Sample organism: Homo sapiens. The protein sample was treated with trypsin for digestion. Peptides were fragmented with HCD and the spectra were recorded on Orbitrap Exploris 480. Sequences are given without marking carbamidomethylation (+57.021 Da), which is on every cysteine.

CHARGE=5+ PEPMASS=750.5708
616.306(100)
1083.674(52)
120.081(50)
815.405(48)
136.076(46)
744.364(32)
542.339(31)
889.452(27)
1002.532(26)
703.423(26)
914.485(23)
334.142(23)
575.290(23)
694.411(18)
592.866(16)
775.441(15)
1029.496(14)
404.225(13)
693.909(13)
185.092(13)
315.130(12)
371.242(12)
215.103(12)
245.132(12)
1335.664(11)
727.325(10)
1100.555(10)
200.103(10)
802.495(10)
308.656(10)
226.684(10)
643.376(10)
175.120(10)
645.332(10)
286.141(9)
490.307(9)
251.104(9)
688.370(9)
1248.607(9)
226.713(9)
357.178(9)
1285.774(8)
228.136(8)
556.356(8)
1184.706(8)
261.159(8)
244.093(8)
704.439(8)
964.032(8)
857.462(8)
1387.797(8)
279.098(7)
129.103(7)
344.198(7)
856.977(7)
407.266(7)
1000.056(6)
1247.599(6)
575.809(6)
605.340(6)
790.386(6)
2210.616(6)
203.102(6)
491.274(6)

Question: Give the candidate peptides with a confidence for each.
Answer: INEAFIEM(+15.99)ATTEDAQAAVDYYTTTPALVFGKPVR, probability 99%

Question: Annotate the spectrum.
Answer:
  175.120 y1
  371.242 y3
  556.356 y5
  703.423 y6
  802.495 y7
  1083.674 y10
  542.339 y10^2+
  1184.706 y11
  592.866 y11^2+
  1285.774 y12
  643.376 y12^2+
  693.909 y13^2+
  775.441 y14^2+
  856.977 y15^2+
  914.485 y16^2+
  964.032 y17^2+
  228.136 b2
  357.178 b3
  575.290 b5
  688.370 b6
  185.092 internal-TT-18
  200.103 internal-AQ
  203.102 internal-TT
  215.103 internal-VD
  244.093 internal-NE
  251.104 internal-DY-28
  261.159 internal-FI
  279.098 internal-DY
  286.141 internal-AVD
  315.130 internal-NEA
  120.081 immonium F
  136.076 immonium Y
  694.411 y13^2+ isotope
Probably co-isolated: MLIAM(+15.99)VDVIFADVAQPDQTR, 3+, precursor 750.38. Ions: b2 245.132, y3 404.225, y5 616.306, y6 744.364, b7 790.386, y7 815.405, b8 889.452, y9 1029.496, y11 1247.599